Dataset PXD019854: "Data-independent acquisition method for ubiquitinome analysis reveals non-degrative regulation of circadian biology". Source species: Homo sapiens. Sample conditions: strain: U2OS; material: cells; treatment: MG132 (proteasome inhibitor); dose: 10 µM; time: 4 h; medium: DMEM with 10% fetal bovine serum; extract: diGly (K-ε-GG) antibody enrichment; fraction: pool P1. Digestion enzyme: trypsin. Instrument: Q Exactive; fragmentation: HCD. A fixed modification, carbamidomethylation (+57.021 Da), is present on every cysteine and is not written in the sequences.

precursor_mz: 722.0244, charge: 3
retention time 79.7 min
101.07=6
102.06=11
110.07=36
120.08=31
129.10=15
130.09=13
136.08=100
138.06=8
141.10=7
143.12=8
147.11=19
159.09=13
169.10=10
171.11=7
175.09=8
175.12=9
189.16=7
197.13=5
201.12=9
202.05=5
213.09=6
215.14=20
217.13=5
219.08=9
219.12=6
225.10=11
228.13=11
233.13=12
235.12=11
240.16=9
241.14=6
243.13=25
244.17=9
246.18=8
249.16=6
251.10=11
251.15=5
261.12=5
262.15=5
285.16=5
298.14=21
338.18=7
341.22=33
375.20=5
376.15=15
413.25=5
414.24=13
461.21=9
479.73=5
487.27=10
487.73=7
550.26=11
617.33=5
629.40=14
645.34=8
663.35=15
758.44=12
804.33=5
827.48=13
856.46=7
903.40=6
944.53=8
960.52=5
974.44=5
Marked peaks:
147.11  y_1
246.18  y_2
629.40  y_6
758.44  y_7
944.53  y_8
804.33  b_7
903.40  b_8
974.44  b_9
487.73  b_9 2+
129.10  y_1-H2O
130.09  y_1-NH3
285.16  int(GLN)
102.06  Imm-E
110.07  Imm-H
136.08  Imm-Y
159.09  Imm-W
Interpretation: YM[Dioxidation]HSGPVVAM[Oxidation]VWEGLNVVK [30%]